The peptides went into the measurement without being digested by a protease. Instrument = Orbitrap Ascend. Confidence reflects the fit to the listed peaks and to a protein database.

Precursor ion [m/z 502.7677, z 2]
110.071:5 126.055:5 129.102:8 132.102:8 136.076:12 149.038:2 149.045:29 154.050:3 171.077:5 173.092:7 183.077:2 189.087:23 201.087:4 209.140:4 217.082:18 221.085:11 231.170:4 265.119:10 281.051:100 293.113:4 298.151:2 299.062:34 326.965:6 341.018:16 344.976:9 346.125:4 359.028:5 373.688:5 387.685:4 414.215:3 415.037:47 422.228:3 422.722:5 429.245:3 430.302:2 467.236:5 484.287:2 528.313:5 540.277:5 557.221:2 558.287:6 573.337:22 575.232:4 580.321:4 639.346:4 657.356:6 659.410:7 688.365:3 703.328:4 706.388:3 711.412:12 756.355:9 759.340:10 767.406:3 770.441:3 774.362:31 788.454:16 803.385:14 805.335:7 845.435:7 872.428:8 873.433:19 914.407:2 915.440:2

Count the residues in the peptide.
It contains 9 residues.

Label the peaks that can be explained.
132.102 y1 | 189.087 a2 | 217.082 b2 | 231.170 y2 | 346.125 b3 | 387.685 b7++ | 429.245 internal TQKA | 430.302 y4 | 557.221 b5-H2O | 575.232 b5 | 659.410 y6 | 703.328 b6 | 756.355 b7-H2O | 770.441 y7-H2O | 774.362 b7 | 788.454 y7 | 845.435 a8 | 873.433 b8

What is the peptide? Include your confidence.
SEETQKAVL - secure, 99%

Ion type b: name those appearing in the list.
b2, b3, b5, b6, b7 and b8.

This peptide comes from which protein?
ERO1-like protein alpha (ERO1A, Q96HE7), residues 145 to 153.

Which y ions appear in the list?
y1, y2, y4, y6 and y7.